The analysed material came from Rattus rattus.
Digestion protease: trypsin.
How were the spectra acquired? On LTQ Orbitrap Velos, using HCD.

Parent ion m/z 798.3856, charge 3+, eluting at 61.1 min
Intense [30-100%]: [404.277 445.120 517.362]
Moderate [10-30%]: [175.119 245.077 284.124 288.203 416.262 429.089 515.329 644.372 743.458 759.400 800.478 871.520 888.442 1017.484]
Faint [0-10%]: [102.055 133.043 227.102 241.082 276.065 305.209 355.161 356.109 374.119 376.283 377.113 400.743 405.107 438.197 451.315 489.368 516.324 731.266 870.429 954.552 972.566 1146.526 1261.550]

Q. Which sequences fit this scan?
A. (itraq8)-VLPEGATC(cam)DEEEDEVQLR
Conf.: 99%

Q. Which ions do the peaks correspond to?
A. imm. E at 102.055, imm. C(cam) at 133.043, y1 at 175.119, internal-PE at 227.102, internal-DE at 245.077, internal-C(cam)D at 276.065, internal-PEG at 284.124, y2 at 288.203, intact tag at 305.209, internal-PEGA at 355.161, internal-DEE-H2O at 356.109, internal-DEE at 374.119, a1 at 376.283, internal-TC(cam)D at 377.113, b1 at 404.277, internal-C(cam)DE at 405.107, y3 at 416.262, a2 at 489.368, y4 at 515.329, y4 isotope at 516.324, b2 at 517.362, y5 at 644.372, b4 at 743.458, y6 at 759.400, b5 at 800.478, y7-H2O at 870.429, b6 at 871.520, y7 at 888.442, b7-H2O at 954.552, b7 at 972.566, y8 at 1017.484, y9 at 1146.526, y10 at 1261.550

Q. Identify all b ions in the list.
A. b1, b2, b4, b5, b6 and b7.

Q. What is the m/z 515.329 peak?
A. At m/z 515.329: y4, corresponding to the last 4 residues (VQLR), charge 1+.

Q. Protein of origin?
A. Histone-lysine N-methyltransferase 2B (Kmt2b, A0A0G2K1E3, Rattus norvegicus), residues 2532 to 2549 (not unique: other genes encoding it, 1).

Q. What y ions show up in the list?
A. y1, y2, y3, y4, y5, y6, y7, y8, y9 and y10.